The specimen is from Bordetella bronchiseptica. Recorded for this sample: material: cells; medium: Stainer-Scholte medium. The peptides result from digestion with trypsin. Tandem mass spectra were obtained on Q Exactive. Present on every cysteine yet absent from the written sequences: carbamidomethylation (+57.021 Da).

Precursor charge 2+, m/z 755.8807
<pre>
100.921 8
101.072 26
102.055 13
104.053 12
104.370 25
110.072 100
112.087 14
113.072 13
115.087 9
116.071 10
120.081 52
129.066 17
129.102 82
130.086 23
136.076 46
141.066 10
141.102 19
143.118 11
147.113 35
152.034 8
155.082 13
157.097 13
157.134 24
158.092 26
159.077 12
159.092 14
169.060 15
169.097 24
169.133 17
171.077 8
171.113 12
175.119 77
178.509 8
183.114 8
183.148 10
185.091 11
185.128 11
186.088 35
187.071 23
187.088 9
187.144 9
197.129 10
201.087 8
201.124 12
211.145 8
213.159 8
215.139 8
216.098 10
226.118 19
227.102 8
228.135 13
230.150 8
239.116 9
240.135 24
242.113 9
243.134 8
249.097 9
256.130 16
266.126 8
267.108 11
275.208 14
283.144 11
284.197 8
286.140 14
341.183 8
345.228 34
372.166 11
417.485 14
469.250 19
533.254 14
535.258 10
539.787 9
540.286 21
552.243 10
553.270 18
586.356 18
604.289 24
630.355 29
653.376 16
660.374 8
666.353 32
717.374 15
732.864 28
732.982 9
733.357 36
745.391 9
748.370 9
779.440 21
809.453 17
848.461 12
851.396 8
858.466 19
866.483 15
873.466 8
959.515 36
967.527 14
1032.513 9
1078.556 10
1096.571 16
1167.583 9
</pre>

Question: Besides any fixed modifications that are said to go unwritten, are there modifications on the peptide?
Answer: None to report.

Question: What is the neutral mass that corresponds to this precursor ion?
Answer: 1509.747 Da, the result of (m/z minus 1.00728) times 2.

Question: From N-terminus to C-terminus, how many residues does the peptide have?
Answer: It contains 14 residues.

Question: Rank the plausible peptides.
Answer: DAVEHTIDGLDLGR 0.99

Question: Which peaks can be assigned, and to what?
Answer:
175.119 y1
345.228 y3
630.355 y6
745.391 y7
858.466 y8
959.515 y9
1096.571 y10
187.071 b2
286.140 b3
552.243 b5
158.092 y1-NH3
1078.556 y10-H2O
539.787 y10-H2O^2+
540.286 y10-NH3^2+
169.060 b2-H2O
748.370 b7-H2O
159.077 a2
102.055 imm. E
110.072 imm. H
112.087 imm. R-NH3

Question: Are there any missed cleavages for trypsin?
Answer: It has none.

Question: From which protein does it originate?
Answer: 2,3,4,5-tetrahydropyridine-2,6-dicarboxylate N-succinyltransferase (dapD, P0A4U9), residues 30 to 43.

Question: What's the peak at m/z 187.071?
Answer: m/z: 187.071 | Ion: b2 | Description: the first 2 residues (DA), charge 1+